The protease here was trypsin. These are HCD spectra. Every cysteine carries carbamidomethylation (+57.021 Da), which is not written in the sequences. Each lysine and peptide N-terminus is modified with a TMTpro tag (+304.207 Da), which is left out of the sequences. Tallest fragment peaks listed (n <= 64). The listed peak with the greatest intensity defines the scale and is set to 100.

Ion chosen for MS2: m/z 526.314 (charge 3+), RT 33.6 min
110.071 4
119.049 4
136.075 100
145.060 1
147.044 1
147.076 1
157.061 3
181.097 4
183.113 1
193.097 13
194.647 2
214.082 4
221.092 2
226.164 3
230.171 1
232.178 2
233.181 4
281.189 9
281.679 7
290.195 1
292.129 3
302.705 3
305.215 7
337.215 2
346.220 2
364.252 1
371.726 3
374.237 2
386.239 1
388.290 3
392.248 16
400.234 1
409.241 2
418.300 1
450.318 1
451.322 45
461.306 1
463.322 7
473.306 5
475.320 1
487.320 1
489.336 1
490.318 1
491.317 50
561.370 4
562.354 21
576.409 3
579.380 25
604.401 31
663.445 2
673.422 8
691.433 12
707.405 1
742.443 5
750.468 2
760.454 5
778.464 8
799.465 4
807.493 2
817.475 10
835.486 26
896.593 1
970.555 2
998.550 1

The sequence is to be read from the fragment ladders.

For the precursor at m/z 526.314 in charge state 3+, the neutral mass is 1575.920 Da.

We read the y series from the C-terminus, starting from water plus a proton (19.018):
y1 451.322: +432.304 = K(+304.21)
y2 579.380: +128.058 = Q
y3 742.443: +163.063 = Y
y4 799.465: +57.022 = G
Delta (MH+ - last y): 777.46 = a gap that this step does not resolve

b ladder, starting at 1.007 for a proton, read from the N-terminus:
b1 392.248: +391.241 = S with the terminal +304.21
b2 491.317: +99.069 = V
b3 604.401: +113.084 = L/I
b4 691.433: +87.032 = S
b5 778.464: +87.031 = S
b6 835.486: +57.022 = G
b7 998.550: +163.064 = Y
From: last b ion; to: whole peptide (MH+ - H2O); difference: 560.37 = maybe K(+304.21) + Q; order not shown

We match the spectrum to SVLSSGYQK, calculated mass 1575.912 Da. Caveat: nothing in these steps tells L from I.

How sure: 0.90
Fragment annotation:
mz,ion
451.322,y1
226.164,y1 2+
579.380,y2
290.195,y2 2+
742.443,y3
371.726,y3 2+
799.465,y4
400.234,y4 2+
392.248,b1
491.317,b2
604.401,b3
691.433,b4
778.464,b5
835.486,b6
998.550,b7
561.370,y2-H2O
562.354,y2-NH3
281.679,y2-NH3 2+
473.306,b2-H2O
673.422,b4-H2O
760.454,b5-H2O
817.475,b6-H2O
364.252,a1
463.322,a2
576.409,a3
750.468,a5
807.493,a6
970.555,a7
145.060,internal SG
193.097,internal GY-CO
221.092,internal GY
292.129,internal YQ
136.075,imm Y
305.215,whole tag